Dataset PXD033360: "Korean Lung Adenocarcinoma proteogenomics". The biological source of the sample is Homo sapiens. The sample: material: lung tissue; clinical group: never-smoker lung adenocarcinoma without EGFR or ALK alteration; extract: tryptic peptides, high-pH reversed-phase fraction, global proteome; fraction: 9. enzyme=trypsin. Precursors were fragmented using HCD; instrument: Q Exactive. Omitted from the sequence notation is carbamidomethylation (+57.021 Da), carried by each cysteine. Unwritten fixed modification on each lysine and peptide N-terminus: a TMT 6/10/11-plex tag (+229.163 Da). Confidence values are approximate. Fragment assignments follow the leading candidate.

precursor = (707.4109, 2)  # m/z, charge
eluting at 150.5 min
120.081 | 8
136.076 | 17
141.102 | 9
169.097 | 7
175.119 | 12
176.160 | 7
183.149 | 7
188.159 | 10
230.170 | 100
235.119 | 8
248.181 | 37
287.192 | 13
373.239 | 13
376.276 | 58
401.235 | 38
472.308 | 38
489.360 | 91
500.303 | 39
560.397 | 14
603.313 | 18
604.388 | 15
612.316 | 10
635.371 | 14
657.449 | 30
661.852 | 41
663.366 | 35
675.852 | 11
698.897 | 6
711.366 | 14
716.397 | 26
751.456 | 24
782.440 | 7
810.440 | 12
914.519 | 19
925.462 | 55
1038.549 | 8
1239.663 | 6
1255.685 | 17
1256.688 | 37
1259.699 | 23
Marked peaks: 376.276 is y1, 489.360 is y2, 604.388 is y3, 751.456 is y4, 914.519 is y5, 287.192 is b1, 401.235 is b2, 500.303 is b3, 663.366 is b4, 810.440 is b5, 925.462 is b6, 1038.549 is b7, 373.239 is a2, 472.308 is a3, 635.371 is a4, 782.440 is a5, 698.897 is p-NH3^2, 120.081 is imm. F, 136.076 is imm. Y, 230.170 is cleaved tag
Proposed peptide: GNVYFDLK - 0.99
Modifications: only the fixed ones; Chemical formula: C61[13C]8H106N12[15N]2O17; Calculated monoisotopic mass: 1412.8069 Da; Matched intensity: 64%; Bonds covered: 7 of 7; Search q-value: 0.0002; Protein's organism: Homo sapiens; Order not fixed by the main ion series: none